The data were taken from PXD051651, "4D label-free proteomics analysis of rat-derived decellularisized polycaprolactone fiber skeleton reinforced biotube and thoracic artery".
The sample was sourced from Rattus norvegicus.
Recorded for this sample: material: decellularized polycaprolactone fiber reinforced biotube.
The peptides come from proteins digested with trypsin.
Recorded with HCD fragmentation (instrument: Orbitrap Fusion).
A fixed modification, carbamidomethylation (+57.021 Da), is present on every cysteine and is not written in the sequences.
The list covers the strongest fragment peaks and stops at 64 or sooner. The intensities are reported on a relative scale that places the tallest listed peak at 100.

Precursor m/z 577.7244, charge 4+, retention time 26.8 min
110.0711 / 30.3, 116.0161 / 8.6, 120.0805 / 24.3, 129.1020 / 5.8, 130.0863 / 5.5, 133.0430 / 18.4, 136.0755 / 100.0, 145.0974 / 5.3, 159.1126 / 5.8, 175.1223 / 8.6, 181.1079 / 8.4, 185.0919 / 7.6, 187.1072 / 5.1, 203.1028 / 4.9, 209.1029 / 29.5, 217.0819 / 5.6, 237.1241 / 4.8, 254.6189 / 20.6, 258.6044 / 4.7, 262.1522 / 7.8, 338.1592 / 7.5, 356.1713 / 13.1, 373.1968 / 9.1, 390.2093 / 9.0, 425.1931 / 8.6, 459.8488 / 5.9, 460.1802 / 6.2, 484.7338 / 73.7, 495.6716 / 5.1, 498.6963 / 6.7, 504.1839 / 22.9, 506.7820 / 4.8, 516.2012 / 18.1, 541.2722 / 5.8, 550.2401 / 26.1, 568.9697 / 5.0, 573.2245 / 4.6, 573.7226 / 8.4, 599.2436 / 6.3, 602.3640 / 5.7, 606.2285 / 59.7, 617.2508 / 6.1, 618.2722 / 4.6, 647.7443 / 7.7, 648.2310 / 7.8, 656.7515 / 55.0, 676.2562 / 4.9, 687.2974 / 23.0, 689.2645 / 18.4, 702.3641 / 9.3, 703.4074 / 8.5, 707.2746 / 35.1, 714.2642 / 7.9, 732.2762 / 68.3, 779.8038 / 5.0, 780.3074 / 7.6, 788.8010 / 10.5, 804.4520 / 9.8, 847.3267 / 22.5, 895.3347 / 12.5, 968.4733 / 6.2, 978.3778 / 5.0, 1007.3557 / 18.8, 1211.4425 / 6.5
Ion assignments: 262.1522 y2 +SR; 390.2093 y3 +Q; 550.2401 y4 +C; 687.2974 y5 +H; 847.3267 y6 +C; 1007.3557 y7 +C; 504.1839 y7++; 1211.4425 y9 +GF; 606.2285 y9++; 656.7515 y10++ +T; 707.2746 y11++ +T; 788.8010 y12++ +Y; 209.1029 b2 +HA; 356.1713 b3 +F; 516.2012 b4 +C; 258.6044 b4++; 617.2508 b5 +T; 732.2762 b6 +D; 895.3347 b7 +Y; 498.6963 b8++ +T; 495.6716 y7-NH3++; 647.7443 y10-H2O++; 779.8038 y12-H2O++; 338.1592 b3-H2O; 599.2436 b5-H2O; 714.2642 b6-H2O; 978.3778 b8-H2O; 181.1079 a2; 573.2245 precursor-H2O++++; 185.0919 internal-TT-H2O; 203.1028 internal-TT; 217.0819 internal-TD; 110.0711 imm(H); 120.0805 imm(F); 133.0430 imm(C(cam)); 136.0755 imm(Y); 780.3074 y12-H2O++ isotope
Peptide: HAFCTDYTTGFCCHCQSR
Confidence: 0.99
Calculated monoisotopic mass: 2306.8714 Da
Error: -1.3 ppm
Intensity explained: 72%
Cleavages seen: 14 of 17
Source protein: Nidogen-2 (Nid2, B5DFC9)
Order not fixed by the main ion series: H1-A2, G10-F11, S17-R18